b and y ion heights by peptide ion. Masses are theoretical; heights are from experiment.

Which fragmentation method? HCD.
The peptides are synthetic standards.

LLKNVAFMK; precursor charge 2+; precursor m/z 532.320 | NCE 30
{147.113, 51} <y1> / {227.175, 21} <b2>
{278.153, 20} <y2> / {419.236, 74} <y7++>
{425.222, 16} <y3> / {469.313, 2} <b4>
{475.778, 51} <y8++> / {496.259, 19} <y4>
{595.327, 12} <y5> / {639.419, 3} <b6>
{709.370, 68} <y6> / {786.487, 10} <b7>
{837.465, 100} <y7> / {917.528, 4} <b8>

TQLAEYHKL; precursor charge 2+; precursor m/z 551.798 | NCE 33
{230.114, 100} <b2> / {260.197, 18} <y2>
{343.198, 12} <b3> / {380.703, 2} <y6++>
{397.256, 25} <y3> / {414.235, 2} <b4>
{437.245, 2} <y7++> / {560.319, 14} <y4>
{689.362, 11} <y5> / {760.399, 35} <y6>
{873.483, 46} <y7>

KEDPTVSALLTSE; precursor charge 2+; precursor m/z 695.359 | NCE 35
{148.060, 73} <y1> / {235.092, 100} <y2>
{258.145, 4} <b2> / {336.140, 22} <y3>
{373.172, 21} <b3> / {379.190, 5} <b7++>
{414.709, 5} <b8++> / {449.224, 3} <y4>
{471.251, 6} <b9++> / {571.272, 11} <b5>
{578.316, 7} <b11++> / {670.341, 20} <b6>
{757.373, 10} <b7> / {828.410, 49} <b8>
{941.494, 53} <b9> / {1054.578, 26} <b10>
{1132.573, 3} <y11> / {1155.626, 6} <b11>

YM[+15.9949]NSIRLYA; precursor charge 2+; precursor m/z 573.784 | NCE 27
{253.118, 16} <y2> / {311.106, 38} <b2>
{366.202, 3} <y3> / {391.187, 16} <b6++>
{425.149, 6} <b3> / {447.729, 27} <b7++>
{492.253, 13} <y8++> / {512.181, 5} <b4>
{522.303, 18} <y4> / {529.260, 16} <b8++>
{625.265, 1} <b5> / {635.388, 15} <y5>
{722.420, 20} <y6> / {781.366, 8} <b6>
{836.462, 100} <y7> / {894.450, 20} <b7>
{983.498, 11} <y8> / {1057.514, 2} <b8>

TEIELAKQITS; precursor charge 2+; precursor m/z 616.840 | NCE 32
{106.050, 7} <y1> / {207.098, 28} <y2>
{231.098, 100} <b2> / {344.182, 19} <b3>
{448.240, 5} <y4> / {457.253, 4} <b8++>
{473.224, 16} <b4> / {576.335, 14} <y5>
{586.308, 6} <b5> / {647.372, 17} <y6>
{657.345, 11} <b6> / {760.456, 18} <y7>
{785.440, 6} <b7> / {889.499, 13} <y8>
{913.499, 29} <b8> / {1002.583, 14} <y9>
{1026.583, 15} <b9>

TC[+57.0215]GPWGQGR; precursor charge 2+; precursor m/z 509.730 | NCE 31
{175.119, 4} <y1> / {232.140, 5} <y2>
{262.086, 23} <b2> / {319.107, 5} <b3>
{350.680, 18} <y6++> / {360.199, 3} <y3>
{379.191, 6} <y7++> / {417.220, 23} <y4>
{459.206, 10} <y8++> / {603.300, 11} <y5>
{700.353, 32} <y6> / {757.374, 100} <y7>
{917.405, 2} <y8>

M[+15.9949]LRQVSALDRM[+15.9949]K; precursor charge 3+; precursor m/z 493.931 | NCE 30
{147.113, 36} <y1> / {225.628, 57} <y3++>
{273.147, 64} <b4++> / {283.142, 7} <y4++>
{322.681, 36} <b5++> / {339.684, 50} <y5++>
{366.197, 64} <b6++> / {375.202, 29} <y6++>
{401.716, 14} <b7++> / {417.228, 14} <b3>
{418.718, 36} <y7++> / {450.249, 21} <y3>
{458.258, 21} <b8++> / {468.253, 7} <y8++>
{545.286, 93} <b4> / {565.276, 93} <y4>
{593.822, 14} <b10++> / {610.332, 14} <y10++>
{644.355, 100} <b5> / {666.874, 7} <y11++>
{678.360, 93} <y5> / {731.387, 43} <b6>
{749.397, 86} <y6> / {802.424, 71} <b7>
{836.429, 64} <y7> / {1030.535, 14} <b9>

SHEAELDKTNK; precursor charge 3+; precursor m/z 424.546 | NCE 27
{147.113, 39} <y1> / {225.098, 100} <b2>
{245.653, 20} <y4++> / {261.156, 12} <y2>
{277.614, 3} <b5++> / {303.166, 18} <y5++>
{354.141, 46} <b3> / {359.708, 35} <y6++>
{362.203, 30} <y3> / {424.230, 42} <y7++>
{459.748, 31} <y8++> / {490.298, 30} <y4>
{506.241, 14} <b9++> / {524.269, 61} <y9++>
{554.221, 88} <b5> / {563.262, 18} <b10++>
{592.799, 8} <y10++> / {605.325, 58} <y5>
{667.305, 19} <b6> / {718.409, 18} <y6>
{782.332, 20} <b7>

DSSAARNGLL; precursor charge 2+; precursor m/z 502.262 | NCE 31
{132.102, 100} <y1> / {203.066, 44} <b2>
{245.186, 13} <y2> / {361.135, 11} <b4>
{380.173, 14} <b8++> / {572.352, 19} <y5>
{588.274, 11} <b6> / {643.389, 93} <y6>
{714.426, 82} <y7> / {759.338, 62} <b8>
{801.458, 86} <y8> / {872.422, 65} <b9>

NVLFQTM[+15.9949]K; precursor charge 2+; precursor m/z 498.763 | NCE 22
{147.113, 1} <y1> / {214.119, 50} <b2>
{294.148, 1} <y2> / {327.203, 15} <b3>
{392.207, 8} <y6++> / {395.196, 4} <y3>
{441.741, 3} <y7++> / {474.271, 2} <b4>
{523.254, 7} <y4> / {670.323, 40} <y5>
{783.407, 100} <y6>

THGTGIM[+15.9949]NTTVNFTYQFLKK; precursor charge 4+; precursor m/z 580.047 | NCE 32
{147.113, 26} <y1> / {239.114, 28} <b2>
{275.208, 15} <y2> / {296.135, 2} <b3>
{357.666, 6} <b7++> / {388.292, 7} <y3>
{397.183, 2} <b4> / {413.745, 9} <y6++>
{454.204, 30} <b5> / {464.269, 7} <y7++>
{465.211, 3} <b9++> / {535.360, 13} <y4>
{537.803, 4} <y8++> / {567.289, 100} <b6>
{594.824, 15} <y9++> / {644.358, 21} <y10++>
{663.419, 12} <y5> / {694.882, 17} <y11++>
{714.324, 13} <b7> / {724.358, 3} <b19+++>
{745.406, 14} <y12++> / {802.428, 13} <y13++>
{826.482, 29} <y6> / {927.530, 23} <y7>
{1074.598, 13} <y8> / {1188.641, 23} <y9>
{1287.710, 4} <y10>

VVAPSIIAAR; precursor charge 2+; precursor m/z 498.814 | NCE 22
{199.144, 73} <b2> / {246.156, 1} <y2>
{270.181, 41} <b3> / {315.700, 1} <y6++>
{317.193, 4} <y3> / {364.227, 99} <y7++>
{399.745, 100} <y8++> / {430.277, 9} <y4>
{449.279, 2} <y9++> / {543.361, 4} <y5>
{567.350, 1} <b6> / {630.393, 10} <y6>
{727.446, 95} <y7> / {798.483, 98} <y8>
{897.552, 6} <y9>